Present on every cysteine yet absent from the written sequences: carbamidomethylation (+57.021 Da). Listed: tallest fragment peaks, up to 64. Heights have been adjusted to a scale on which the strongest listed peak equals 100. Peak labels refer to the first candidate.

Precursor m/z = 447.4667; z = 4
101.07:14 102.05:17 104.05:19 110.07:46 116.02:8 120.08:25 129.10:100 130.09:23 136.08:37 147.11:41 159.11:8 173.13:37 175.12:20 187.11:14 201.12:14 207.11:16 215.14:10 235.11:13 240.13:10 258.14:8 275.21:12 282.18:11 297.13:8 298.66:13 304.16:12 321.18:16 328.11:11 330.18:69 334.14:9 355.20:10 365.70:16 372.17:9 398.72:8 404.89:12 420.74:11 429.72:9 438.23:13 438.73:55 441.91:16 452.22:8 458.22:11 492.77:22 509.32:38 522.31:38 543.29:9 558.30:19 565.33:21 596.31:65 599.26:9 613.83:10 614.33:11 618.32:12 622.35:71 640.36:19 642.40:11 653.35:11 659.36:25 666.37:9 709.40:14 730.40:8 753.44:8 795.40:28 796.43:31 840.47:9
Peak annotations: 147.11 y1 | 275.21 y2 | 509.32 y4 | 640.36 y5 | 753.44 y6 | 840.47 y7 | 420.74 y7++ | 492.77 y9++ | 543.29 y10++ | 129.10 y1-H2O | 130.09 y1-NH3 | 104.05 imm(M) | 110.07 imm(H)
What it could be: {"LPDDCTTGSSIMPHKK": "99%"}
Modified residues: only the fixed ones; Monoisotopic mass: 1785.8390 Da; Bond coverage: 8 of 15

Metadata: Proteins were digested with trypsin. Note that the data were acquired on Orbitrap Exploris 480 with HCD fragmentation.